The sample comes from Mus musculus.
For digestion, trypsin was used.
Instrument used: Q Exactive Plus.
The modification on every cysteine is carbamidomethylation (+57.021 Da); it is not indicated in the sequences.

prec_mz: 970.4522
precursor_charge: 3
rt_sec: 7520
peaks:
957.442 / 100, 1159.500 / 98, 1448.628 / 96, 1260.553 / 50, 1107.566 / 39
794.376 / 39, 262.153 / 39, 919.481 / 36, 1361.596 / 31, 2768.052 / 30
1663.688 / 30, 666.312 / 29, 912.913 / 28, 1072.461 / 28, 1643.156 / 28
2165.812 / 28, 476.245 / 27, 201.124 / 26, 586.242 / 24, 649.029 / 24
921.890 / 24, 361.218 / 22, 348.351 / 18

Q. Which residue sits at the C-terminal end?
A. Arginine (R)

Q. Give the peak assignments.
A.
| m/z | ion |
|---|---|
| 262.153 | y2 +SR |
| 361.218 | y3 +V |
| 476.245 | y4 +D |
| 666.312 | y5 +W(kyn) |
| 794.376 | y6 +Q |
| 957.442 | y7 +Y |
| 1072.461 | y8 +D |
| 1159.500 | y9 +S |
| 1260.553 | y10 +T |
| 1361.596 | y11 +T |
| 1448.628 | y12 +S |
| 1663.688 | y14 +SQ |
| 201.124 | b2 +SI |

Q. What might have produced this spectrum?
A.
* SIFSGIGSTAEPVSQSTTSDYQW(kyn)DVSR (confidence 0.90)